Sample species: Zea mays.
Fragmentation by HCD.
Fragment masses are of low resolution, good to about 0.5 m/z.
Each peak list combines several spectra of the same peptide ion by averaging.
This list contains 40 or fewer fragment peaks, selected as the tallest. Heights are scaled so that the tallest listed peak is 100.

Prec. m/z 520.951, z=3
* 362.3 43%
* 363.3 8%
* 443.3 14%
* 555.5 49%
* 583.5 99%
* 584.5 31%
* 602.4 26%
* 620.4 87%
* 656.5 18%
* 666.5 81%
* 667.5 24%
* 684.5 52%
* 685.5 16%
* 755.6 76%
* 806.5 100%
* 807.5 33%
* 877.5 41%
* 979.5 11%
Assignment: RLSLITAWEESQK, probability 0.99
PTMs: none
Chemical formula: C69H113N19O22
Explained intensity: 97%
Bond coverage: 5 of 12
Order taken from the database: R1-I5, S11-K13
Annotated peaks: 362.3 (y3); 363.3 (y3 13C); 555.5 (a5); 583.5 (b5); 584.5 (b5 13C); 602.4 (y5-H2O); 620.4 (y5); 656.5 (a6); 666.5 (b6-H2O); 667.5 (b6-H2O 13C); 684.5 (b6); 685.5 (b6 13C); 755.6 (b7); 806.5 (y6); 807.5 (y6 13C); 877.5 (y7)